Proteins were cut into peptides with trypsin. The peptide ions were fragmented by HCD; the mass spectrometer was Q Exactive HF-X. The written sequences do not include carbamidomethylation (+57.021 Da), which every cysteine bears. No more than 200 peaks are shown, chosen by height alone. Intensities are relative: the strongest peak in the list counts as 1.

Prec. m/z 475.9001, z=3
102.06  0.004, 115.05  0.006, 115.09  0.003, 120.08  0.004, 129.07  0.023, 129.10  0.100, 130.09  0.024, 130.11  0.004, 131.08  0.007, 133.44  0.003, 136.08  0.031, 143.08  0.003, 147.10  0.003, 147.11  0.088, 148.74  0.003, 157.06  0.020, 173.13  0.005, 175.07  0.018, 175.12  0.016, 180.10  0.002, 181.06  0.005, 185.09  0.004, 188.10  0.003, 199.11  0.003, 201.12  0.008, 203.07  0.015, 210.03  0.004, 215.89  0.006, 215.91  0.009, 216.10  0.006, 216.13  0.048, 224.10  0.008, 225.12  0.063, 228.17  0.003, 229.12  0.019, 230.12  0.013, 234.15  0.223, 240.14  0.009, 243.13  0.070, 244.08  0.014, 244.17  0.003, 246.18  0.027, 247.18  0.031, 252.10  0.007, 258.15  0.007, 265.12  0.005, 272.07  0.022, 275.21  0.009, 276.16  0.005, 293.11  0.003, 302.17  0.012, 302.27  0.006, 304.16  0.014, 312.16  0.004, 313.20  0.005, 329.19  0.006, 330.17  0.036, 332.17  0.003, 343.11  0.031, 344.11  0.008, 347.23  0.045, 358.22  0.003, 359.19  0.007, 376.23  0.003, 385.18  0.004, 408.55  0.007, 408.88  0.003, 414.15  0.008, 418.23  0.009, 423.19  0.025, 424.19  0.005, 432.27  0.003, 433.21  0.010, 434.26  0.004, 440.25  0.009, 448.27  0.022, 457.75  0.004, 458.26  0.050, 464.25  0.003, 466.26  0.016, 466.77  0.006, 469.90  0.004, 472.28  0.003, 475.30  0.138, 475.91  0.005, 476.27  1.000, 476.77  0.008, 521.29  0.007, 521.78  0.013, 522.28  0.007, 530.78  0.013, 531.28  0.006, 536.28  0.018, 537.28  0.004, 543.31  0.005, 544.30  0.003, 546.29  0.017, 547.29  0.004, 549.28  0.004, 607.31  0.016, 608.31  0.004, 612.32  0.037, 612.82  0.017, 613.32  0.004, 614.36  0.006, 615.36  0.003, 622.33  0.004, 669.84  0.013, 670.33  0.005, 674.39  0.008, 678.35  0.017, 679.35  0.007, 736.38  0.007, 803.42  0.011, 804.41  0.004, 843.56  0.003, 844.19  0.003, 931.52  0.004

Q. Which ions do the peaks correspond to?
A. immonium E = 102.06, immonium Y = 136.08, a2 = 175.07, y1 = 175.12, b2 = 203.07, y2 = 304.16, y5-NH3²⁺ = 329.19, y9³⁺ = 408.55, y9³⁺+i = 408.88, y3 = 433.21, y7-NH3²⁺ = 457.75, y7²⁺ = 466.26, y7²⁺+i = 466.77, prec-H2O³⁺ = 469.90, y8-H2O²⁺ = 521.78, y8-H2O²⁺+i = 522.28, y8²⁺ = 530.78, y8²⁺+i = 531.28, y4 = 546.29, y9²⁺ = 612.32, y9²⁺+i = 612.82, y9²⁺+2i = 613.32, y10²⁺ = 669.84, y5 = 674.39, y6 = 803.42, y7 = 931.52

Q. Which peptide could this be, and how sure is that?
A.
  SDYEKEKLEER (99%)